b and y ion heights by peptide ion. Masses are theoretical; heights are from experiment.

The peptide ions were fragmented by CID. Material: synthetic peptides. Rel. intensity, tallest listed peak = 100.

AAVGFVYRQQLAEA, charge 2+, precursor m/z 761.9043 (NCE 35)
290.135,3 y3
403.219,4 y4
446.240,4 b5
531.277,3 y5
545.308,5 b6
560.799,10 b10++
612.822,2 y10++
617.341,25 b11++
641.333,3 y11++
652.859,38 b12++
659.336,6 y6
690.867,3 y12++
708.372,17 b7
717.380,100 b13++
726.386,5 y13++
815.437,5 y7
864.473,7 b8
978.500,10 y8
992.531,6 b9
1077.569,4 y9
1120.590,11 b10
1233.674,14 b11
1304.711,11 b12

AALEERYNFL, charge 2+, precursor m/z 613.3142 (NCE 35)
256.166,2 b3
279.170,12 y2
356.692,1 y5++
385.208,4 b4
393.213,2 y3
474.233,6 b8++
514.251,3 b5
542.277,24 y8++
547.767,100 b9++
556.277,6 y4
577.796,3 y9++
670.352,8 b6
712.378,5 y5
833.415,9 b7
841.420,11 y6
947.458,31 b8
970.463,11 y7
1083.547,3 y8
1094.526,6 b9

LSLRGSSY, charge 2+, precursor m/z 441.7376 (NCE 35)
182.081,65 y1
201.123,32 b2
269.113,39 y2
285.138,4 y5++
314.207,2 b3
341.680,7 y6++
351.201,3 b7++
356.145,6 y3
385.196,11 y7++
413.167,13 y4
470.309,25 b4
527.330,6 b5
569.268,18 y5
614.362,48 b6
682.352,99 y6
701.394,100 b7
769.384,46 y7

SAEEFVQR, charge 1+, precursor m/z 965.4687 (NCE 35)
288.119,2 b3
303.178,3 y2
402.246,4 y3
417.162,7 b4
549.314,74 y4
564.230,13 b5
663.298,10 b6
678.357,100 y5
791.357,2 b7
807.400,6 y6
878.437,5 y7

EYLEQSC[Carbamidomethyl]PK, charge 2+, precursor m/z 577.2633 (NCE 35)
244.166,27 y2
293.113,11 b2
374.668,4 y6++
404.196,36 y3
406.197,5 b3
431.210,36 y7++
491.228,84 y4
512.742,1 y8++
535.240,5 b4
619.287,100 y5
663.298,4 b5
748.329,66 y6
750.330,7 b6
861.413,29 y7
910.361,5 b7